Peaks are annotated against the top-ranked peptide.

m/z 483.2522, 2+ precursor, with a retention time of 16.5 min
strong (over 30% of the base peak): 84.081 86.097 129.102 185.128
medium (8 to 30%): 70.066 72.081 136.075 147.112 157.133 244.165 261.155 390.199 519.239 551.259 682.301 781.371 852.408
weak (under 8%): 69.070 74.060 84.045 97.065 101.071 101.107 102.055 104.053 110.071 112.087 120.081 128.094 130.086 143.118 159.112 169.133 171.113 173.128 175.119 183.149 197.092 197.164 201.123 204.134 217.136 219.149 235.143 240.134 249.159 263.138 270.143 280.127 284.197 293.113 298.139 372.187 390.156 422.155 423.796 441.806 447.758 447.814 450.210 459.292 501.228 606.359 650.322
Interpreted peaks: 147.112: y1 +K, 204.134: y2 +G, 261.155: y3 +G, 390.199: y4 +E, 519.239: y5 +E, 682.301: y6 +Y, 781.371: y7 +V, 852.408: y8 +A, 185.128: b2 +IA, 284.197: b3 +V, 129.102: y1-H2O, 130.086: y1-NH3, 372.187: y4-H2O, 501.228: y5-H2O, 157.133: a2, 143.118: int(AV-CO), 171.113: int(AV), 235.143: int(VY-CO), 263.138: int(VY), 293.113: int(YE), 422.155: int(YEE), 72.081: imm V, 84.045: imm E-H2O, 84.081: imm K-NH3, 86.097: imm L/I, 101.107: imm K, 102.055: imm E, 136.075: imm Y
Best candidate: IAVYEEGGK
Probability correct: 99%
Chemical formula: C43H68N10O15; Precursor mass error: +3.4 ppm; Cleavages seen: 8 of 8; From protein: 1-phosphatidylinositol 4,5-bisphosphate phosphodiesterase beta-1 (PLCB1, Q9NQ66); Location: 747-755; Organism: Homo sapiens; Neutral mass: 964.490 Da

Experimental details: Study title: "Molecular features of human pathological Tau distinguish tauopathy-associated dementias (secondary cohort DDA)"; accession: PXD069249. Species sampled: Homo sapiens. Brain homogenised, sarkosyl-insoluble fraction isolated, FASP digestion with trypsin, C18 desalting; nanoLC (120 min gradient, C18) on Q Exactive, label-free DDA with HCD. Protease used: trypsin. Mass spectrometer: Q Exactive HF. Fragmentation method: HCD.